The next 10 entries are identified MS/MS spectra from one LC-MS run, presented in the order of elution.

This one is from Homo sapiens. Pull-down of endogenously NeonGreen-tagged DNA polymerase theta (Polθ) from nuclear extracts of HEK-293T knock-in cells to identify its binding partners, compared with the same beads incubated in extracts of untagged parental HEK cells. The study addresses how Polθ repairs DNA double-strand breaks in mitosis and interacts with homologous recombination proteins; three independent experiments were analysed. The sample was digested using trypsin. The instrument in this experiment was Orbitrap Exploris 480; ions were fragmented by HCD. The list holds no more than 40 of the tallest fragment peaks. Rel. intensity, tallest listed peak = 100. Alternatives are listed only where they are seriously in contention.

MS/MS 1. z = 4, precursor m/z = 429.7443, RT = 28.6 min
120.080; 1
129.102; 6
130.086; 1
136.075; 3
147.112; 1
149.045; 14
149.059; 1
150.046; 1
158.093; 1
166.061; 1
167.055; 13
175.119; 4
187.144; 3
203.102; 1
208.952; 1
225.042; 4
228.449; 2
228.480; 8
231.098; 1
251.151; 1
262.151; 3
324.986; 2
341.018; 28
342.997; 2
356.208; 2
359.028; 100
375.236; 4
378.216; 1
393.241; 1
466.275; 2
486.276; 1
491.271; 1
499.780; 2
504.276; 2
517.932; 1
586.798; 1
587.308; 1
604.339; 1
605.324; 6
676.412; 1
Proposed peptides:
* KSLHPIHQGITELSR	high, 90%
Molecular formula: C75H126N24O22; Calculated mass: 1714.9479 Da; Precursor error: +0.1 ppm; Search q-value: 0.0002; Protein match: Kinetochore-associated protein DSN1 homolog (DSN1, Q9H410); Protein's organism: Homo sapiens
Ions assigned:
* 175.119 = y1
* 262.151 = y2
* 375.236 = y3
* 504.276 = y4
* 605.324 = y5
* 466.275 = b4
* 676.412 = b6
* 499.780 = b9 2+
* 158.093 = y1-NH3
* 587.308 = y5-H2O
* 491.271 = b9-NH3 2+

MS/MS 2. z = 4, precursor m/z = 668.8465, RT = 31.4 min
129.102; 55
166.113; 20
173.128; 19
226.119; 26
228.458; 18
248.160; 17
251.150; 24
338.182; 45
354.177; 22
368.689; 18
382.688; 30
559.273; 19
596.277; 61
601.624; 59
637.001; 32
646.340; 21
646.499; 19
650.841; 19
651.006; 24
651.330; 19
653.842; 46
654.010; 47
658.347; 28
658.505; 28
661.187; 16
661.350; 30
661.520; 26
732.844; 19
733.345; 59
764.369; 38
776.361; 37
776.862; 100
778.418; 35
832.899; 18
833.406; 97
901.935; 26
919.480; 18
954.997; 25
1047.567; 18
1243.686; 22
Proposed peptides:
* KENSHPAPQQPSQPVKDTVQEVTK	high, 90%
Molecular formula: C114H186N34O40; Calculated mass: 2671.3566 Da; Precursor error: +0.1 ppm; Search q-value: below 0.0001; Protein match: Treslin (TICRR, Q7Z2Z1); Protein's organism: Homo sapiens
Ions assigned:
* 248.160 = y2
* 919.480 = y8
* 1047.567 = y9
* 1243.686 = y11
* 778.418 = y14 2+
* 954.997 = y17 2+
* 637.001 = y17 3+
* 596.277 = b5
* 764.369 = b7
* 382.688 = b7 2+
* 559.273 = b10 2+
* 129.102 = y1-H2O
* 354.177 = b3-H2O

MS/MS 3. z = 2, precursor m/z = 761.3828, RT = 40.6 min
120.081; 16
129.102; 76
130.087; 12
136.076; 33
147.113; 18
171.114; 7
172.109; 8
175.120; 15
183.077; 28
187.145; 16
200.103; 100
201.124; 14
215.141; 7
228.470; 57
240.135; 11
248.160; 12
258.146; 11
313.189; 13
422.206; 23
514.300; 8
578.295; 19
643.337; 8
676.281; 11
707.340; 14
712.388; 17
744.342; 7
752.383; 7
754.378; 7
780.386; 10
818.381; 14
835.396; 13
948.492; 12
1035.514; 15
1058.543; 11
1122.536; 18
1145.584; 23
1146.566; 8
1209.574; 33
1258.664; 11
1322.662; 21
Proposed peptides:
* AQLSSSLQEGVM(ox)QK	very high, 99%
Molecular formula: C62H108N18O24S; Calculated mass: 1520.7505 Da; Precursor error: +0.4 ppm; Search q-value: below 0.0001; Protein match: Histone-lysine N-methyltransferase NSD2 (NSD2, O96028); Protein's organism: Homo sapiens
Ions assigned:
* 147.113 = y1
* 422.206 = y3
* 578.295 = y5
* 707.340 = y6
* 835.396 = y7
* 948.492 = y8
* 1035.514 = y9
* 1122.536 = y10
* 1209.574 = y11
* 1322.662 = y12
* 200.103 = b2
* 313.189 = b3
* 129.102 = y1-H2O
* 130.087 = y1-NH3
* 258.146 = y2-NH3
* 514.300 = y5-CH4SO
* 643.337 = y6-CH4SO
* 818.381 = y7-NH3
* 1058.543 = y10-CH4SO
* 1145.584 = y11-CH4SO
* 1258.664 = y12-CH4SO
* 183.077 = b2-NH3
* 172.109 = a2
* 752.383 = prec-H2O 2+
* 201.124 = internal LS

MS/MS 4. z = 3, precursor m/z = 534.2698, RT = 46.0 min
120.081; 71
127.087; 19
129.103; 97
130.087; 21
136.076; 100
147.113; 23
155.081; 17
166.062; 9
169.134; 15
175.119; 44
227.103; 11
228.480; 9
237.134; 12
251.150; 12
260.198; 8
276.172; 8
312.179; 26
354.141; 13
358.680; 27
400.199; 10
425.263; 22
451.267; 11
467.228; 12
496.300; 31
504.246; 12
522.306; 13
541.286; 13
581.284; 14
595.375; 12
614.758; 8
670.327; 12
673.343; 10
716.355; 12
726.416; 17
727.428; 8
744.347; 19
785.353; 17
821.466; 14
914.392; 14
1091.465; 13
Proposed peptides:
* YFRNYMSEHLLK	very high, 99%
Molecular formula: C74H109N19O19S; Calculated mass: 1599.7868 Da; Precursor error: +0.5 ppm; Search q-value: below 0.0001; Protein match: Serine/threonine-protein kinase PLK1 (PLK1, P53350); Protein's organism: Homo sapiens
Ions assigned:
* 147.113 = y1
* 260.198 = y2
* 726.416 = y6
* 581.284 = b4
* 744.347 = b5
* 1091.465 = b8
* 614.758 = b9 2+
* 129.103 = y1-H2O
* 130.087 = y1-NH3
* 716.355 = a5
* 354.141 = internal SEH
* 467.228 = internal SEHL
* 120.081 = immonium F
* 136.076 = immonium Y

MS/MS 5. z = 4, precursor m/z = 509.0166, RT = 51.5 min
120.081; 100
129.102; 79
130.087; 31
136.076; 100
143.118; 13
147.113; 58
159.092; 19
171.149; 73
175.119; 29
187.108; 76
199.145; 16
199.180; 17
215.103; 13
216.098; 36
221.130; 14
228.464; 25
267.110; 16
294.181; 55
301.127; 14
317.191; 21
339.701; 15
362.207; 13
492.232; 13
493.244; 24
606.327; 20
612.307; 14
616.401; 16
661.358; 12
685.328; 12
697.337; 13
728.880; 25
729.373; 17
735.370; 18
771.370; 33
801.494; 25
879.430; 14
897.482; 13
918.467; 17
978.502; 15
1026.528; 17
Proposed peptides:
* VVSQYHELVVQARDDFK	high, 90%
Molecular formula: C91H141N25O28; Calculated mass: 2032.0378 Da; Precursor error: -0.2 ppm; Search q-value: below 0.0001; Protein match: MICOS complex subunit MIC60 (IMMT, Q16891); Protein's organism: Homo sapiens
Ions assigned:
* 147.113 = y1
* 294.181 = y2
* 879.430 = y7
* 978.502 = y8
* 728.880 = y12 2+
* 612.307 = y15 3+
* 199.145 = b2
* 129.102 = y1-H2O
* 130.087 = y1-NH3
* 697.337 = b6-NH3
* 171.149 = a2
* 187.108 = internal VS
* 216.098 = internal SQ
* 267.110 = internal HE
* 301.127 = internal YH
* 120.081 = immonium F
* 136.076 = immonium Y

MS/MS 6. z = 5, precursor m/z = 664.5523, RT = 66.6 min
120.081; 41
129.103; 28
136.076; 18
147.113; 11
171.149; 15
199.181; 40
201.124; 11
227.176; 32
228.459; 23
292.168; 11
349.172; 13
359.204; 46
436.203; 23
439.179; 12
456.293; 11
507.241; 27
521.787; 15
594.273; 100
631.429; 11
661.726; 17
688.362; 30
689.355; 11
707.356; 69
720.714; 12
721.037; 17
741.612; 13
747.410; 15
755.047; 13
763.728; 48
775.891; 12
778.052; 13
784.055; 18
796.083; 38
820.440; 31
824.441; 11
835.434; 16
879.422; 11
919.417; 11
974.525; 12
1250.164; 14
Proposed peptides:
* ILYKLPGHAGSINEVAFHPDEPIIISASSDK	high, 90%
Molecular formula: C151H236N38O46; Calculated mass: 3317.7296 Da; Precursor error: -1.3 ppm; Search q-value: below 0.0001; Protein match: U5 small nuclear ribonucleoprotein 40 kDa protein (SNRNP40, Q96DI7); Protein's organism: Homo sapiens
Ions assigned:
* 147.113 = y1
* 349.172 = y3
* 436.203 = y4
* 507.241 = y5
* 594.273 = y6
* 707.356 = y7
* 820.440 = y8
* 227.176 = b2
* 747.410 = b14 2+
* 974.525 = b18 2+
* 720.714 = b20 3+
* 763.728 = b21 3+
* 796.083 = b22 3+
* 1250.164 = b23 2+
* 129.103 = y1-H2O
* 689.355 = y7-H2O
* 199.181 = a2
* 201.124 = internal SI
* 292.168 = internal YK
* 120.081 = immonium F
* 136.076 = immonium Y

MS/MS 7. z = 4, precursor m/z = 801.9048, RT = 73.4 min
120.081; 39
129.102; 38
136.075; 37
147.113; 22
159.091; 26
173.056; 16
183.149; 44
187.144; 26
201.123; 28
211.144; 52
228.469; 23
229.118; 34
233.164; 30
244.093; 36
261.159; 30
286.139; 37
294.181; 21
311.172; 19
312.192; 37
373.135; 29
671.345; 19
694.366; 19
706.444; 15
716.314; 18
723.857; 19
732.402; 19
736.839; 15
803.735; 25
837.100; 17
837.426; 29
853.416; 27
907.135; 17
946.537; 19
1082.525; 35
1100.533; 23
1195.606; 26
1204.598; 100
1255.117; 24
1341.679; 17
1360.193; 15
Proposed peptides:
* IDGAEPLTPEETEEKEKLLTQGFTNWTK	high, 90%
Molecular formula: C142H222N34O50; Calculated mass: 3203.5874 Da; Precursor error: +0.8 ppm; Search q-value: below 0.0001; Protein match: SWI/SNF-related matrix-associated actin-dependent regulator of chromatin subfamily A member 1 (SMARCA1, P28370); Protein's organism: Homo sapiens
Ions assigned:
* 147.113 = y1
* 853.416 = y7
* 1082.525 = y9
* 1195.606 = y10
* 1204.598 = y20 2+
* 1255.117 = y21 2+
* 1360.193 = y23 2+
* 907.135 = y23 3+
* 229.118 = b2
* 286.139 = b3
* 803.735 = b22 3+
* 129.102 = y1-H2O
* 201.123 = a2
* 173.056 = internal DG
* 183.149 = internal PL-CO
* 211.144 = internal PL
* 244.093 = internal DGA
* 294.181 = internal PLT-H2O
* 312.192 = internal PLT
* 373.135 = internal DGAE
* 120.081 = immonium F
* 159.091 = immonium W

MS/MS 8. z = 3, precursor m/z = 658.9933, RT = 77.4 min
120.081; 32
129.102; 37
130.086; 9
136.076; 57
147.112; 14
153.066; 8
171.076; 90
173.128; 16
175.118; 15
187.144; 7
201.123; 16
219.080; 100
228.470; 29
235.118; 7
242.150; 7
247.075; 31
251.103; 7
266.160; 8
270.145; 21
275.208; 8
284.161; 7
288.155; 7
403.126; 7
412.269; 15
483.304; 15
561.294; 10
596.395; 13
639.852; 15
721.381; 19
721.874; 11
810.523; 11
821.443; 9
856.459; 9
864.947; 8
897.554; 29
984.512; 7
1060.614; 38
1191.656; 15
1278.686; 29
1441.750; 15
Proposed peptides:
* DMSSIYSMYSTLLAHKK	very high, 99%
Molecular formula: C87H139N21O27S2; Calculated mass: 1973.9591 Da; Precursor error: -0.5 ppm; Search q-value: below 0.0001; Protein match: Small subunit processome component 20 homolog (UTP20, O75691); Protein's organism: Homo sapiens
Ions assigned:
* 147.112 = y1
* 275.208 = y2
* 412.269 = y3
* 483.304 = y4
* 596.395 = y5
* 810.523 = y7
* 897.554 = y8
* 1060.614 = y9
* 1191.656 = y10
* 1278.686 = y11
* 639.852 = y11 2+
* 1441.750 = y12
* 721.381 = y12 2+
* 821.443 = y14 2+
* 864.947 = y15 2+
* 247.075 = b2
* 129.102 = y1-H2O
* 130.086 = y1-NH3
* 403.126 = b4-H2O
* 219.080 = a2
* 173.128 = internal SI-CO
* 201.123 = internal SI
* 251.103 = internal YS
* 266.160 = internal HK
* 270.145 = internal SSI-H2O
* 288.155 = internal SSI
* 136.076 = immonium Y

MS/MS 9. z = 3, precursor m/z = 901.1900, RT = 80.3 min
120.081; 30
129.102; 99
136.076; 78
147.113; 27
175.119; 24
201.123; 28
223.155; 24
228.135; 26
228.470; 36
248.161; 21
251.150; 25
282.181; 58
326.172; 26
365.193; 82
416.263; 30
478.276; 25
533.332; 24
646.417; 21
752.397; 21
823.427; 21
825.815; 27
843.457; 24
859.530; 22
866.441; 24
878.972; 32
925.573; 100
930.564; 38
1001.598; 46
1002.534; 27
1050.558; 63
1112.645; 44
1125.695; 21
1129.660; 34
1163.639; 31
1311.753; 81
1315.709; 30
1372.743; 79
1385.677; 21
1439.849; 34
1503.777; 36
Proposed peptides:
* VQHITDATLAIVKGETVPLDVLQIK	high, 90%
Molecular formula: C122H209N31O37; Calculated mass: 2700.5426 Da; Precursor error: +2.1 ppm; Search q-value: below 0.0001; Protein match: Acylglycerol kinase, mitochondrial (AGK, Q53H12); Protein's organism: Homo sapiens
Ions assigned:
* 147.113 = y1
* 925.573 = y8
* 1125.695 = y10
* 1311.753 = y12
* 1439.849 = y13
* 1112.645 = y21 2+
* 228.135 = b2
* 365.193 = b3
* 478.276 = b4
* 866.441 = b8
* 1050.558 = b10
* 1163.639 = b11
* 129.102 = y1-H2O
* 326.172 = internal PLD
Probable second peptide in the scan: ISVMGGEQAANVLATITK (2+, m/z 901.99): b2 201.123, y2 248.161, y5 533.332, y6 646.417, y8 859.530, y9 930.564, y10 1001.598, y11 1129.660, y14 1372.743, y15 1503.777

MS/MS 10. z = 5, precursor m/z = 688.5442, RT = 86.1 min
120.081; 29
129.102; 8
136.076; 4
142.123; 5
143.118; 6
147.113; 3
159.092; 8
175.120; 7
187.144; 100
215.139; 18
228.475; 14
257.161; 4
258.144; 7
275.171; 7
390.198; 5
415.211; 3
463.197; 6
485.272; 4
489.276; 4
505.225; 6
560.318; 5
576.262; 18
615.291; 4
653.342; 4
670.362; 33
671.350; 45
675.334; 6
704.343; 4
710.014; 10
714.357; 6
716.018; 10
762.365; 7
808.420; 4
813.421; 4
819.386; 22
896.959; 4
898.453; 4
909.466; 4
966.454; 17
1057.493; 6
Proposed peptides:
* TIFTGHTAVVEDVSWHLLHESLFGSVADDQK	high, 90%
Molecular formula: C155H232N40O49; Calculated mass: 3437.6892 Da; Precursor error: -1.3 ppm; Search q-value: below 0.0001; Protein match: Histone-binding protein RBBP4 (RBBP4, Q09028); Protein's organism: Homo sapiens
Ions assigned:
* 147.113 = y1
* 275.171 = y2
* 390.198 = y3
* 505.225 = y4
* 576.262 = y5
* 675.334 = y6
* 762.365 = y7
* 819.386 = y8
* 966.454 = y9
* 898.453 = y16 2+
* 215.139 = b2
* 415.211 = b8 2+
* 129.102 = y1-H2O
* 257.161 = y2-H2O
* 258.144 = y2-NH3
* 187.144 = a2
* 120.081 = immonium F
* 159.092 = immonium W